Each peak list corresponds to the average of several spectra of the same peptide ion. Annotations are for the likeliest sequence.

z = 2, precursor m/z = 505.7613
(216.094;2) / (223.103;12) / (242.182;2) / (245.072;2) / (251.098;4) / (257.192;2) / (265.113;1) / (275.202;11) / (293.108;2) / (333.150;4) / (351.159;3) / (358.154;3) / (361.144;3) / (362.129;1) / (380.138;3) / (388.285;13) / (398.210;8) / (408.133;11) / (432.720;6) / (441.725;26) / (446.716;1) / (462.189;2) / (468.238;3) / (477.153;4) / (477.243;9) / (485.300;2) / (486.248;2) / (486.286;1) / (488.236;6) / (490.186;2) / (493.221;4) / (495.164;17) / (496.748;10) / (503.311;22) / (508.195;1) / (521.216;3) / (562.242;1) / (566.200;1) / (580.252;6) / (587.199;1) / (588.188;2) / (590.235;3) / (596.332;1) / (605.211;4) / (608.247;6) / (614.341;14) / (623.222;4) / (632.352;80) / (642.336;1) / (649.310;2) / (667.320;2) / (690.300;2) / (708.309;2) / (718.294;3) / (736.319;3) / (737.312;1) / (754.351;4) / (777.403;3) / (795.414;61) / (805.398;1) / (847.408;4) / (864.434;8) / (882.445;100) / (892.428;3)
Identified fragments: 275.202 [y2], 388.285 [y3], 503.311 [y4], 632.352 [y5], 795.414 [y6], 398.210 [y6++], 882.445 [y7], 441.725 [y7++], 477.243 [y8++], 216.094 [b3], 508.195 [b5], 623.222 [b6], 257.192 [y2-H2O], 485.300 [y4-H2O], 486.286 [y4-NH3], 614.341 [y5-H2O], 777.403 [y6-H2O], 864.434 [y7-H2O], 432.720 [y7-H2O++], 468.238 [y8-H2O++], 361.144 [b4-H2O], 490.186 [b5-H2O], 605.211 [b6-H2O], 718.294 [b7-H2O], 496.748 [precursor-H2O++], 223.103 [int(SY-CO)], 242.182 [int(IK)], 245.072 [int(ED)], 251.098 [int(SY)], 265.113 [int(YE-CO)], 293.108 [int(YE)], 358.154 [int(EDI)], 362.129 [int(SYE-H2O)], 380.138 [int(SYE)], 408.133 [int(YED)], 486.248 [int(EDIK)], 495.164 [int(SYED)], 521.216 [int(YEDI)]
Candidate: GASYEDIKK - very high, 99%
Monoisotopic mass: 1009.5080 Da; Bond coverage: 7 of 8; Protein: Glyceraldehyde-3-phosphate dehydrogenase 1, cytosolic (GAPC1, P08735); Protein positions: 254-262; Taxon: Zea mays; Order not fixed by the main ion series: none

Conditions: Taxonomy: Zea mays. Note that fragmentation was by CID.